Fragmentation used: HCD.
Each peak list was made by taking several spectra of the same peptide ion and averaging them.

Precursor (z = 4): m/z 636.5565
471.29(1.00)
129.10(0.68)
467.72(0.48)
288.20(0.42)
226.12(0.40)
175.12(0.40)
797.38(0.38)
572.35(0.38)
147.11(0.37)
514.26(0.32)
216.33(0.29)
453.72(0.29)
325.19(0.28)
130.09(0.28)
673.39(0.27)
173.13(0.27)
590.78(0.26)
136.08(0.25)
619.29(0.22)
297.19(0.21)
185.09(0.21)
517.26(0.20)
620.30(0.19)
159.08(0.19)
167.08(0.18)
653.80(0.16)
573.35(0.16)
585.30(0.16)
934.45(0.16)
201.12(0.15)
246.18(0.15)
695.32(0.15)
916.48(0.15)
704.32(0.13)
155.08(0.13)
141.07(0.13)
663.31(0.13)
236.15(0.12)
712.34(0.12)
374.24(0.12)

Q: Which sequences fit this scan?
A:
  IREDAPDHVM(+15.99)GSTTTGGETTPGAVK - 99%

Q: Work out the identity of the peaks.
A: 129.10 -> y1-H2O, 130.09 -> y1-NH3, 141.07 -> int TG-H2O, 147.11 -> y1, 155.08 -> int PG, 159.08 -> int TG, 226.12 -> int PGA, 236.15 -> y5^2, 246.18 -> y2, 325.19 -> int PGAV, 374.24 -> y4, 467.72 -> b8^2, 471.29 -> y5, 514.26 -> b4, 517.26 -> b9^2, 572.35 -> y6, 573.35 -> y6 iso1, 585.30 -> b5, 590.78 -> b10^2, 619.29 -> b11^2, 653.80 -> b12-H2O^2, 673.39 -> y7, 704.32 -> b13-H2O^2, 797.38 -> b7, 916.48 -> y10, 934.45 -> b8